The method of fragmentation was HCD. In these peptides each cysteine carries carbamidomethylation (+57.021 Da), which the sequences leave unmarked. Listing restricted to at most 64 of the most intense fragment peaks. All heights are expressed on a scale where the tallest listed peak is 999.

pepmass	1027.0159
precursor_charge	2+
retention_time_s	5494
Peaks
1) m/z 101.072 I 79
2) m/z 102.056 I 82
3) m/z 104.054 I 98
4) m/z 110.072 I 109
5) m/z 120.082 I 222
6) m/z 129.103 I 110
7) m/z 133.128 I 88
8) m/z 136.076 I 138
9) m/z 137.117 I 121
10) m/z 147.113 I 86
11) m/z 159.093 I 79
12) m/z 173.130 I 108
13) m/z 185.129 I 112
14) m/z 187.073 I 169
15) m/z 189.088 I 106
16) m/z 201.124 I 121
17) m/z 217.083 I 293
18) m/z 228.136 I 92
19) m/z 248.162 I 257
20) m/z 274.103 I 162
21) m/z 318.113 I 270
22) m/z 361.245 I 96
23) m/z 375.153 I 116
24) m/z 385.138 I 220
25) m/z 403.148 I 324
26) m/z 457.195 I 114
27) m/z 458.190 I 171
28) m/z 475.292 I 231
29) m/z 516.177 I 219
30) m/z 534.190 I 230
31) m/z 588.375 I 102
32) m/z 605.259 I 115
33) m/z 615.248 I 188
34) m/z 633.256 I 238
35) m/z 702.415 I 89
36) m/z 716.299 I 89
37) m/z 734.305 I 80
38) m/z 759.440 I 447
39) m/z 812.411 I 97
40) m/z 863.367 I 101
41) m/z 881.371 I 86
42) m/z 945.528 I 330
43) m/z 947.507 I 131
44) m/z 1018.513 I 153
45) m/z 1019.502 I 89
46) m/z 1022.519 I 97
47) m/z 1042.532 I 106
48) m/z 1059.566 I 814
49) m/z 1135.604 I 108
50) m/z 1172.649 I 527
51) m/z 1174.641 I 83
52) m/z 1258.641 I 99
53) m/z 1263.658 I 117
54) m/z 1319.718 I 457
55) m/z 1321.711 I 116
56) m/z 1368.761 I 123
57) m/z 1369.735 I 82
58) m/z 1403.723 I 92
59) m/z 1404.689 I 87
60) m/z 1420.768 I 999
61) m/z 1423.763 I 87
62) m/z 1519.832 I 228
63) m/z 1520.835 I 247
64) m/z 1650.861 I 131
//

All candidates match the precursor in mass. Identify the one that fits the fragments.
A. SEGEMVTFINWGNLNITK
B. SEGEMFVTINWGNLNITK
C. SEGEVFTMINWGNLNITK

Answer: A

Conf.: secure
Assignments: 102.056 E immonium | 104.054 M immonium | 120.082 F immonium | 129.103 y1-18 | 147.113 y1 | 159.093 W immonium | 173.130 internal VT-28 | 187.073 internal EG | 189.088 a2 | 201.124 internal VT | 217.083 b2 | 228.136 internal IN | 248.162 y2 | 274.103 b3 | 318.113 internal GEM | 361.245 y3 | 375.153 a4 | 385.138 b4-18 | 403.148 b4 | 475.292 y4 | 516.177 b5-18 | 534.190 b5 | 588.375 y5 | 605.259 a6 | 615.248 b6-18 | 633.256 b6 | 702.415 y6 | 716.299 b7-18 | 734.305 b7 | 759.440 y7 | 863.367 b8-18 | 881.371 b8 | 945.528 y8 | 1042.532 y9-17 | 1059.566 y9 | 1172.649 y10 | 1319.718 y11 | 1403.723 y12-17 | 1420.768 y12 | 1519.832 y13 | 1520.835 y13 isotope | 1650.861 y14